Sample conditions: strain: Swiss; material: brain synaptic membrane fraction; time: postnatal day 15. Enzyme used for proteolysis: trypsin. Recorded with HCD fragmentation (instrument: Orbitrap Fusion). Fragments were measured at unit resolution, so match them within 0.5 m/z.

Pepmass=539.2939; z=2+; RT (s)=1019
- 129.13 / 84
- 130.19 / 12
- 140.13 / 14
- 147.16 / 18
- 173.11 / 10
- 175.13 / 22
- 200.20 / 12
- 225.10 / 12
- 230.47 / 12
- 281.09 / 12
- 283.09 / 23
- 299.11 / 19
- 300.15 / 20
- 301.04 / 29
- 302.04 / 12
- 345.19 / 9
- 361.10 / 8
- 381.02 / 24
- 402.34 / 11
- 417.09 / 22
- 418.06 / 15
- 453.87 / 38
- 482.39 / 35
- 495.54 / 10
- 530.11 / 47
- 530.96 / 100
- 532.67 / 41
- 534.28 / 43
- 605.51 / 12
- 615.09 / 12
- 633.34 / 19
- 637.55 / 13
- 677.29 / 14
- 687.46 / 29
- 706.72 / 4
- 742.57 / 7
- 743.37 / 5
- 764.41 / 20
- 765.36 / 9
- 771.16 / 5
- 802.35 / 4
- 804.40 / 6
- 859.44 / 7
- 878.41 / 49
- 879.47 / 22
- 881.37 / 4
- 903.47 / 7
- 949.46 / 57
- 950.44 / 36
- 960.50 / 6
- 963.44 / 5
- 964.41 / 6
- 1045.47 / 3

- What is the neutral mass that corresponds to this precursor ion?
  The calculation (m/z − 1.00728) × 2 returns 1076.573 Da.

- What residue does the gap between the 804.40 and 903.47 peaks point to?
  The interval measures 99.07 and matches valine (V), residue mass 99.07.

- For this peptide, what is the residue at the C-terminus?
  Arginine (R)

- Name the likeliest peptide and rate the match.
  KANSFQQVR - very strong

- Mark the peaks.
  175.13 → y1 +R
402.34 → y3 +QV
677.29 → y5 +FQ
764.41 → y6 +S
878.41 → y7 +N
949.46 → y8 +A
200.20 → b2 +KA
804.40 → b7
903.47 → b8 +V
530.11 → precursor-H2O 2+
765.36 → y6 13C
879.47 → y7 13C
950.44 → y8 13C

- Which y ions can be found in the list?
  y1, y3, y5, y6, y7 and y8.

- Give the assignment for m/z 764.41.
  The identity of the m/z 764.41 peak is y6: the last 6 residues (SFQQVR), charge 1+.